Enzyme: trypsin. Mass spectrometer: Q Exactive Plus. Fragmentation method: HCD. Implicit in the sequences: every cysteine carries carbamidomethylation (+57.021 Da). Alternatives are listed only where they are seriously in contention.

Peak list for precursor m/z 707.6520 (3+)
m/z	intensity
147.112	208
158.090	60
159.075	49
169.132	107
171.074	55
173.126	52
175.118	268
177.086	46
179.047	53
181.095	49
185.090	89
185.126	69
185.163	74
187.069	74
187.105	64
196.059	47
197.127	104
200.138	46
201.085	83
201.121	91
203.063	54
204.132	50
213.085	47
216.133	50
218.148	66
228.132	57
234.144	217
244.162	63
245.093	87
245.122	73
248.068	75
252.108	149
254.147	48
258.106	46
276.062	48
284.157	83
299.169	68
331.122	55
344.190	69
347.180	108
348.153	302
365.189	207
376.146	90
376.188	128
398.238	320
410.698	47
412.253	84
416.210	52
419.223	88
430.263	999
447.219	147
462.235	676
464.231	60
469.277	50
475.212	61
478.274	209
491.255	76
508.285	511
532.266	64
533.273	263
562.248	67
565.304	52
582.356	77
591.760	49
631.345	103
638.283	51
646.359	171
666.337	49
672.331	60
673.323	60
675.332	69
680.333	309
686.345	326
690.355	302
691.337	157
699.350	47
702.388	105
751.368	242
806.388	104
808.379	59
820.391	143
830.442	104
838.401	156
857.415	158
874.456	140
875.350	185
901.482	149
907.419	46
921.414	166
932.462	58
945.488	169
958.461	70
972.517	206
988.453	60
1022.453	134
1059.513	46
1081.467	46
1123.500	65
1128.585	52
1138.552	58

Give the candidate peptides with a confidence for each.
HNIISN[Deamidated]ASCTTN[Deamidated]CLAP[Oxidation]MAK (fairly confident); alternatively HNIISN[Deamidated]ASCTTN[Deamidated]CLAPM[Oxidation]AK (doubtful)
The doubt is over which residue is modified.

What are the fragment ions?
147.112 -> y1+; 200.138 -> y2-H2O+; 201.121 -> y2-NH3+; 218.148 -> y2+; 252.108 -> b2+; 347.180 -> b3-H2O+; 365.189 -> b3+; 376.188 -> b7++; 410.698 -> b8-H2O++; 462.235 -> y4+; 478.274 -> b4+; 533.273 -> y5+; 562.248 -> y10++; 565.304 -> b5+; 591.760 -> b11-H2O++; 646.359 -> y6+; 680.333 -> b6+; 751.368 -> b7+; 806.388 -> y7+; 820.391 -> b8-H2O+; 838.401 -> b8+; 921.414 -> y8+; 1022.453 -> y9+; 1081.467 -> b10-H2O+; 1123.500 -> y10+

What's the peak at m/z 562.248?
The peak at m/z 562.248 comes from y10++, that is, the last 10 residues (TTNCLAPMAK), charge 2+.

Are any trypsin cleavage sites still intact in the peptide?
No missed cleavages.